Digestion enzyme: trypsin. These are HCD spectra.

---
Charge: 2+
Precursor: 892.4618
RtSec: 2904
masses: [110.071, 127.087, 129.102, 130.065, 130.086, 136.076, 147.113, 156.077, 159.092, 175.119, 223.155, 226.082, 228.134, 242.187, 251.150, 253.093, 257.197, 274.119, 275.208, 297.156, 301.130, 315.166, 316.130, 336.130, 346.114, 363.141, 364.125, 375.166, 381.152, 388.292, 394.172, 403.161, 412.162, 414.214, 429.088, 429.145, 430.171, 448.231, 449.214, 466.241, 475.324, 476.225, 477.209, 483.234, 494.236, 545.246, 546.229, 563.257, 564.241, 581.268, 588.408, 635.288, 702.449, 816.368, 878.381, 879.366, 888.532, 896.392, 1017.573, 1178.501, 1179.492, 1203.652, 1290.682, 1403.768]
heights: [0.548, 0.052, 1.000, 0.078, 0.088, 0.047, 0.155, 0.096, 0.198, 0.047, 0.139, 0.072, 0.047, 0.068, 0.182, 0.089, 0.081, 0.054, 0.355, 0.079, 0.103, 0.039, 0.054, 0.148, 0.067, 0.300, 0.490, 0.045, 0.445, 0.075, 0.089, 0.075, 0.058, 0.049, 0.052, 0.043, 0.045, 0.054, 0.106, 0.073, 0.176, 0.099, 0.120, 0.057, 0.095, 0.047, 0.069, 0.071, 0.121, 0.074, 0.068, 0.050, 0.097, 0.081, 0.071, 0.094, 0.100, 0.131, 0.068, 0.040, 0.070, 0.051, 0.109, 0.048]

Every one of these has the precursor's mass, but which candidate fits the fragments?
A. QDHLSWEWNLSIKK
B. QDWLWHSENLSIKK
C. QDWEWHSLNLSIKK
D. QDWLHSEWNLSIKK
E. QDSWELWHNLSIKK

Final answer: A, QDHLSWEWNLSIKK. Ion types: b and y; matched: 15 for A, 8 for B, 7 for C, 10 for D and 6 for E.

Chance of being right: 99%
Marked peaks: 147.113 = y1 +K, 275.208 = y2 +K, 388.292 = y3 +I, 475.324 = y4 +S, 588.408 = y5 +L, 702.449 = y6 +N, 888.532 = y7 +W, 1017.573 = y8 +E, 1203.652 = y9 +W, 1290.682 = y10 +S, 1403.768 = y11 +L, 381.152 = b3 +QDH, 494.236 = b4 +L, 581.268 = b5 +S, 896.392 = b7 +WE, 129.102 = y1-H2O, 130.086 = y1-NH3, 257.197 = y2-H2O, 226.082 = b2-H2O, 363.141 = b3-H2O, 364.125 = b3-NH3, 476.225 = b4-H2O, 477.209 = b4-NH3, 563.257 = b5-H2O, 564.241 = b5-NH3, 878.381 = b7-H2O, 879.366 = b7-NH3, 1178.501 = b9-H2O, 1179.492 = b9-NH3, 466.241 = a4, 223.155 = int. HL-CO, 228.134 = int. NL, 242.187 = int. IK, 251.150 = int. HL, 253.093 = int. DH, 274.119 = int. SW, 297.156 = int. NLS-H2O, 301.130 = int. WN, 315.166 = int. NLS, 316.130 = int. WE, 403.161 = int. SWE, 412.162 = int. EWN-H2O, 414.214 = int. WNL, 430.171 = int. EWN, 110.071 = immonium H, 159.092 = immonium W